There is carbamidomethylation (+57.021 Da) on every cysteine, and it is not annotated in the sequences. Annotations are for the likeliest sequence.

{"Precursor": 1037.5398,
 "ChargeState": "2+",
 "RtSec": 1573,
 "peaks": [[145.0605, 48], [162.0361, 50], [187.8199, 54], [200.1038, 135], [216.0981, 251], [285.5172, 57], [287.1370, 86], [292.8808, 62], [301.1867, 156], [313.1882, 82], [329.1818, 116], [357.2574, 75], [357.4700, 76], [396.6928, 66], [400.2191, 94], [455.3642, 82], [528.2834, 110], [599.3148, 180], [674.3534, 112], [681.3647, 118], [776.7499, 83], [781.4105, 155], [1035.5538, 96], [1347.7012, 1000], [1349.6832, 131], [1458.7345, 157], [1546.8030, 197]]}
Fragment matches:
y3	301.19
y7	681.36
y13	1347.70
y13^2	674.35
y15	1546.80
b2	145.06
b3	216.10
b4	329.18
b5	400.22
b7	599.31
y14-17	1458.73
int(AQ)	200.10
int(IAQ)	313.19
Plausible peptides:
#1 SGAIAQAQPAQQEIHAATGPK - strong, 90%
Mods: none
Chemical formula: C88H144N28O30
Calculated monoisotopic mass: 2073.0603 Da
Mass error: +2.3 ppm
Bonds covered: 9 of 20
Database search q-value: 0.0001

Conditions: The proteins were cleaved with trypsin. Fragmentation | HCD.